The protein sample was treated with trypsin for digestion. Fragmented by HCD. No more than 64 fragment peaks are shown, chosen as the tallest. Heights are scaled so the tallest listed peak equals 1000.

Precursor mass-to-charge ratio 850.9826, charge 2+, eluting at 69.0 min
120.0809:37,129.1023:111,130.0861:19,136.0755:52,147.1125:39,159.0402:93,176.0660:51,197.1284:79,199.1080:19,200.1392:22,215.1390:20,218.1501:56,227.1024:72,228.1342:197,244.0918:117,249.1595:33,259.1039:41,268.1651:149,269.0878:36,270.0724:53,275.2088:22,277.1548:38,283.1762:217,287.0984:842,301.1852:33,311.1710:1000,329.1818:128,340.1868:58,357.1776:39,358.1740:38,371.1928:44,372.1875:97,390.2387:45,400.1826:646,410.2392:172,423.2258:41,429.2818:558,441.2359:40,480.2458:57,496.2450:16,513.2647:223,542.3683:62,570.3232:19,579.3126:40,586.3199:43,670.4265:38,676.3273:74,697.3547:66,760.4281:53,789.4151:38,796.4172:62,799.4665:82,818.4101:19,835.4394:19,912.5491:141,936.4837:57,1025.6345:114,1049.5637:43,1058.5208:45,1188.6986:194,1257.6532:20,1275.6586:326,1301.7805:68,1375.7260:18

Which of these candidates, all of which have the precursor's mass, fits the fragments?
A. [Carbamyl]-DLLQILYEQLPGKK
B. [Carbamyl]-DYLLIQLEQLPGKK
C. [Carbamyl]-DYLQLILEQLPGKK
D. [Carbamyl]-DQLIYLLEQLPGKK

It's D: [Carbamyl]-DQLIYLLEQLPGKK.

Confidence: 0.99
Fragment annotation: 129.1023 -> y_1-H2O | 130.0861 -> y_1-NH3 | 136.0755 -> immonium Y | 147.1125 -> y_1 | 159.0402 -> b_1 | 249.1595 -> int(IY-CO) | 259.1039 -> a_2 | 268.1651 -> int(LPG) | 269.0878 -> b_2-H2O | 270.0724 -> b_2-NH3 | 275.2088 -> y_2 | 277.1548 -> int(IY) | 283.1762 -> int(PGK) | 287.0984 -> b_2 | 371.1928 -> int(LEQ) | 372.1875 -> a_3 | 390.2387 -> int(LIY) | 400.1826 -> b_3 | 429.2818 -> y_4 | 496.2450 -> b_4-NH3 | 513.2647 -> b_4 | 542.3683 -> y_5 | 670.4265 -> y_6 | 676.3273 -> b_5 | 789.4151 -> b_6 | 799.4665 -> y_7 | 912.5491 -> y_8 | 1025.6345 -> y_9 | 1188.6986 -> y_10 | 1301.7805 -> y_11